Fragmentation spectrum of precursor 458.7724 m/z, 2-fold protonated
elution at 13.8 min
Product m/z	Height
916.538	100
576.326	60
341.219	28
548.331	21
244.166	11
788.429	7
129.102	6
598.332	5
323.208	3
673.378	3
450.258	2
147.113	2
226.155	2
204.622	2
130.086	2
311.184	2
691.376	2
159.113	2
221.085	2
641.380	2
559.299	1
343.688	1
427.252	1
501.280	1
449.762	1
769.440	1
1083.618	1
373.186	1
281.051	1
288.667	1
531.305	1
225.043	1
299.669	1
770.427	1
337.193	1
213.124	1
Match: RGPPPAPPK, secure
PTMs: none
Elemental formula: C42H69N13O10
Calculated mass: 915.5290 Da
Mass error: +1.3 ppm
Intensity explained: 88%
Species: Homo sapiens
Measured neutral mass: 915.530 Da
Stretches of unproven order: R1-P3, P5-A6
Annotation:
916.54: p
576.33: b6
341.22: y3
548.33: a6
244.17: y2
129.10: y1-H2O
323.21: y3-H2O
673.38: b7
450.26: p-NH3²⁺
147.11: y1
226.16: y2-H2O
204.62: b4²⁺
130.09: y1-NH3
311.18: b3
559.30: b6-NH3
288.67: b6²⁺
770.43: b8
337.19: b7²⁺

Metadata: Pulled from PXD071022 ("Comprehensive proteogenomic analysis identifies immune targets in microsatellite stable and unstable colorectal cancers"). Species: Homo sapiens. Experimental condition: material: primary tumor tissue (colon); clinical group: colorectal adenocarcinoma; extract: HLA class I peptides (W6/32 immunoprecipitation). Protease treatment was omitted before the peptides were measured. The experiment used Orbitrap Ascend as its mass spectrometer.